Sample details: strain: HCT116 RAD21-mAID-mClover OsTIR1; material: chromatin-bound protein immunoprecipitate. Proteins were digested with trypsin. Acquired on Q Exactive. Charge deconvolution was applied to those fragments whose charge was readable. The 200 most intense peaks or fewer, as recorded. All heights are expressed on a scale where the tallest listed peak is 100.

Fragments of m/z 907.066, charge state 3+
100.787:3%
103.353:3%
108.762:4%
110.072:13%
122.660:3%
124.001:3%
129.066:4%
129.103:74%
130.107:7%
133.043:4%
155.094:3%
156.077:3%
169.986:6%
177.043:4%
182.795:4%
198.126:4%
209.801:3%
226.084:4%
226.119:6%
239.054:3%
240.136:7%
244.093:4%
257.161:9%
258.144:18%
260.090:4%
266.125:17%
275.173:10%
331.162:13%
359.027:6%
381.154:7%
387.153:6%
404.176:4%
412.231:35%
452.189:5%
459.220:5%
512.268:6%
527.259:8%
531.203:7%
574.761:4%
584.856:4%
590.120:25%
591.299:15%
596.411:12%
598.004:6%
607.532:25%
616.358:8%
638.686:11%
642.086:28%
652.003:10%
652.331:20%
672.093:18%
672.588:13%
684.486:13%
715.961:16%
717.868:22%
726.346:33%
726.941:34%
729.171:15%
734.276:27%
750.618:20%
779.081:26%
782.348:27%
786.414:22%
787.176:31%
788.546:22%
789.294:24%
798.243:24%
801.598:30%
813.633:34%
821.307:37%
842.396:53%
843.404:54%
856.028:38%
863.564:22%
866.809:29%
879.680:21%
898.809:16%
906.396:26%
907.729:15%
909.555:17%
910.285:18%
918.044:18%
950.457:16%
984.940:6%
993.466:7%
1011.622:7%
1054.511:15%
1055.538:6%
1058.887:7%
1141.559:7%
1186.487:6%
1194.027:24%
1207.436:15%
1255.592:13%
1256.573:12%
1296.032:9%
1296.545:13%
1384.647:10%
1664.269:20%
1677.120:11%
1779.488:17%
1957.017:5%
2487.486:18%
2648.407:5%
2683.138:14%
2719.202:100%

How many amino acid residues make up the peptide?
25 residues in total.

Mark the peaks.
110.072 imm(H) | 129.103 y1-H2O | 130.107 y1-H2O 13C | 133.043 imm(C(cam)) | 198.126 b2-H2O | 257.161 y2-H2O | 258.144 y2-NH3 | 275.173 y2 | 331.162 b3 | 412.231 y3 | 459.220 b5 | 527.259 y4 | 726.346 y6 | 734.276 b7 | 821.307 b8 | 950.457 y8-NH3 | 984.940 y18-NH3++ | 993.466 y18++ | 1054.511 y9 | 1141.559 y10 | 1186.487 y22-NH3++ | 1207.436 b12 | 1255.592 y11 | 1296.032 y24++ | 1296.545 y24++ 13C | 1384.647 y12 | 2719.202 p

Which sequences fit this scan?
- KSDGAC[Carbamidomethyl]DSPSSDKENSSQIAQDHQK	confident, 99%